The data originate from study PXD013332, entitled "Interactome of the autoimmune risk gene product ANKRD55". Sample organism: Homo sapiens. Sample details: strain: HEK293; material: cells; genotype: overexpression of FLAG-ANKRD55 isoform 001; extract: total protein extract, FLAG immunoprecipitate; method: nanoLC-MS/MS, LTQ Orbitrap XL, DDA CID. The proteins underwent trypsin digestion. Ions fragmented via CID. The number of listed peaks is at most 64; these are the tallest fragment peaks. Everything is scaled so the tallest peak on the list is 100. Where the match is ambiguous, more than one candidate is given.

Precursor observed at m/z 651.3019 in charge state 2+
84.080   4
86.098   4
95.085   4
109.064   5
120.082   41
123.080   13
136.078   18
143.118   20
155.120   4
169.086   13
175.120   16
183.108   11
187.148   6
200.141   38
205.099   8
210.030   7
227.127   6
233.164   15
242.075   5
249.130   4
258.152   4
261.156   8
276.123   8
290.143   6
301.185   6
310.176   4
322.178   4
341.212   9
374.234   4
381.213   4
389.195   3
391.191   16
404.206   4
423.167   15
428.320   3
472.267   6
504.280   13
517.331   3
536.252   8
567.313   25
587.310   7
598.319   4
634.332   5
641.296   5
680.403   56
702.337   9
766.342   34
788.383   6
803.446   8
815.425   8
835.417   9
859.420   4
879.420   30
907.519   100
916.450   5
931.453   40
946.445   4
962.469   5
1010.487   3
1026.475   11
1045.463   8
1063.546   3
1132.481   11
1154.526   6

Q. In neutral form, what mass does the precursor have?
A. The value is 1300.589 Da, the product of (m/z − 1.00728) and 2.

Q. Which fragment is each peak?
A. y1 at 175.12 | y2 at 290.14 | y3 at 391.19 | y4 at 504.28 | y6 at 766.34 | y7 at 879.42 | y8 at 1026.48 | y10 at 1154.53 | b2 at 205.10 | b4 at 423.17 | b5 at 536.25 | y7-CH4SO at 815.43 | y8-CH4SO at 962.47 | immonium L/I at 86.10 | immonium F at 120.08

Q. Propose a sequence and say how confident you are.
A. FGAM(ox)LDM(ox)LTDR, 0.99

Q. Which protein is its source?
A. CDP-diacylglycerol--inositol 3-phosphatidyltransferase (CDIPT, O14735), residues 63 to 73.

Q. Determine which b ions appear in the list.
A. b2, b4 and b5.